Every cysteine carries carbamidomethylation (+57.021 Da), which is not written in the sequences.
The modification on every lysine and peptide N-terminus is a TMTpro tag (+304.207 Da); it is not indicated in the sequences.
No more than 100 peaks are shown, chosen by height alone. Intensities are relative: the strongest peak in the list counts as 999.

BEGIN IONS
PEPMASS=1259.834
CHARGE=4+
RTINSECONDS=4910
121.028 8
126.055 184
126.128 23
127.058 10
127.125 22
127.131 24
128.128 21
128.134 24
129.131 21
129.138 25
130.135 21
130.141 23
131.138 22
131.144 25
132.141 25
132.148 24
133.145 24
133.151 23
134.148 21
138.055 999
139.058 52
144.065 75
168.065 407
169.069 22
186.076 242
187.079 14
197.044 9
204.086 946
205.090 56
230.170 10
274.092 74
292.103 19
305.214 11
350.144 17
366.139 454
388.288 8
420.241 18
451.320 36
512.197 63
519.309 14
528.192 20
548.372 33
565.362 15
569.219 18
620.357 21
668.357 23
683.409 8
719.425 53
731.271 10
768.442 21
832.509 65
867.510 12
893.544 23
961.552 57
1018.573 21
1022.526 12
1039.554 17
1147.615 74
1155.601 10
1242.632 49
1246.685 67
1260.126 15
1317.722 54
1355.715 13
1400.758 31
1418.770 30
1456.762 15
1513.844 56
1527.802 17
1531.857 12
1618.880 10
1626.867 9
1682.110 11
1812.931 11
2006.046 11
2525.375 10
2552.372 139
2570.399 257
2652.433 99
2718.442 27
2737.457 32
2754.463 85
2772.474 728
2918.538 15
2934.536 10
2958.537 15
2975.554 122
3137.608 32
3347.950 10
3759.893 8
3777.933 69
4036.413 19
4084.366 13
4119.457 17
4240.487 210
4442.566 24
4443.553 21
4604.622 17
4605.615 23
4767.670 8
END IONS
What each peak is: no assignments
Possible identities: no confident match
Observed mass: 5035.307 Da

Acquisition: The biological material was derived from Rattus norvegicus. Sample details: material: hippocampus; time: young adult (8 weeks old at start); tmt mix: ethanol gavage and water gavage rats; fraction: 19. Proteins were digested with trypsin. MS instrument: Q Exactive HF.